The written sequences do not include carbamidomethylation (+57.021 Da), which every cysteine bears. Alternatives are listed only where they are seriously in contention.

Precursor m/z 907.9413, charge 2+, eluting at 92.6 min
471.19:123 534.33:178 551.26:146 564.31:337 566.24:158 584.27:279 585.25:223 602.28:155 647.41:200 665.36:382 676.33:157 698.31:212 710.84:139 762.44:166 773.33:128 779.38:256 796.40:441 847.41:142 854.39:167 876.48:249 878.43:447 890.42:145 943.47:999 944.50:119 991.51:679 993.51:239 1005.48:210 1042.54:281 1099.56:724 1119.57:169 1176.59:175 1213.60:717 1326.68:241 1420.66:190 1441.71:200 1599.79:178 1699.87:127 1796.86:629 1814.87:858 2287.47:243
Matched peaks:
943.47  y7
1814.87  prec
1099.56  y9
1213.60  y10
796.40  y6
665.36  y5
564.31  y4
1042.54  y8
584.27  b6-H2O
779.38  y6-NH3
1326.68  y11
585.25  b6-NH3
698.31  b7-H2O
1441.71  y12
1599.79  y14
854.39  b9-H2O
602.28  b6
773.33  b8
471.19  b5-H2O
Candidates:
- NTGTDLNGVFMTFLER [99%]
Chemical formula: C79H123N21O26S
Calculated monoisotopic mass: 1813.8669 Da
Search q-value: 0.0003
Neutral mass: 1813.868 Da
Order not fixed by the main ion series: N1-T2, G3-T4, F13-R16

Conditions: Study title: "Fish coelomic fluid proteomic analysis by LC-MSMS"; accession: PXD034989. The protease here was trypsin. Note that the instrument was timsTOF Pro.